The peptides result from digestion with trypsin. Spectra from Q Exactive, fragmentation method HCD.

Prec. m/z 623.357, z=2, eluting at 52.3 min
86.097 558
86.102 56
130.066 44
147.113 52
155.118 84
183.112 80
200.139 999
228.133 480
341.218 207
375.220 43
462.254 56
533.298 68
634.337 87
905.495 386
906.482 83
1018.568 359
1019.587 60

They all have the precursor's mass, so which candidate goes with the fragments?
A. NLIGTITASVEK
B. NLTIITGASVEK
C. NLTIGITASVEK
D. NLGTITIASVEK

A. Matched b and y ions: 9 for A, 6 for B, 7 for C and 6 for D.

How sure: 0.99
Fragment annotation: {"y1": 147.113, "y3": 375.220, "y4": 462.254, "y5": 533.298, "y6": 634.337, "y9": 905.495, "y10": 1018.568, "b2": 228.133, "b3": 341.218, "a2": 200.139, "immonium L/I": 86.097}